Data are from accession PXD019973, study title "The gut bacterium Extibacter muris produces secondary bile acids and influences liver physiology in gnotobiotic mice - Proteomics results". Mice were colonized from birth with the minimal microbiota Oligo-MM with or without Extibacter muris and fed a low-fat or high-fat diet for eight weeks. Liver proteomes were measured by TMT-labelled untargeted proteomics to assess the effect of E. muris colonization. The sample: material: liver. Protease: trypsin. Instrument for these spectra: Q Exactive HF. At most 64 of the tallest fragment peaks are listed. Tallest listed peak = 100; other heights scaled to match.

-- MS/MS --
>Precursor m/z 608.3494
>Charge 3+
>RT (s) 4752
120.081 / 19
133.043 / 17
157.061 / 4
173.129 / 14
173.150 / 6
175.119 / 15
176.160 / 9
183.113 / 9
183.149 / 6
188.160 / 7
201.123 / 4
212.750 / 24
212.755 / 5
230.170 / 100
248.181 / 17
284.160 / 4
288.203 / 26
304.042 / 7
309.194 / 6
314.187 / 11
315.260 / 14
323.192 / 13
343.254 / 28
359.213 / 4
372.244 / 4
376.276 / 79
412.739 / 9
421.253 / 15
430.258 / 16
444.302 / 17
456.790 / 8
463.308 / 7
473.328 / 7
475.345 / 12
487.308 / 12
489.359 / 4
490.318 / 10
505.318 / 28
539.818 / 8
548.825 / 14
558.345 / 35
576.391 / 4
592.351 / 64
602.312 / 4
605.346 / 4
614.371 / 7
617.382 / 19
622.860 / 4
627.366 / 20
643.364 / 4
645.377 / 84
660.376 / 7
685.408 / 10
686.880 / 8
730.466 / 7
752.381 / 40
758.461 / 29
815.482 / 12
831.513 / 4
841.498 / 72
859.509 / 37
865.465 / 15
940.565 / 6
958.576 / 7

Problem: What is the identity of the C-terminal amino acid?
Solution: Lysine [K].

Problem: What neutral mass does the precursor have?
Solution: Evaluating 3 × (m/z − 1.00728) gives 1822.026 Da.

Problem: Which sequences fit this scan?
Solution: [TMT6plex]-ITNSLTVLC[Carbamidomethyl]SEK[TMT6plex] [0.99]

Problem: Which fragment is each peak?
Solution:
  376.276 y1
  505.318 y2
  592.351 y3
  752.381 y4
  865.465 y5
  343.254 b1
  444.302 b2
  558.345 b3
  645.377 b4
  758.461 b5
  859.509 b6
  958.576 b7
  487.308 y2-18
  627.366 b4-18
  841.498 b6-18
  940.565 b7-18
  315.260 a1
  617.382 a4
  730.466 a5
  831.513 a6
  173.129 int. SL-28
  183.113 int. SL-18
  201.123 int. SL
  133.043 C(cam) immonium
  230.170 intact tag

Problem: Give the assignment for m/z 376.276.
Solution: m/z 376.276 corresponds to y1, i.e. the last residue (K), charge 1+.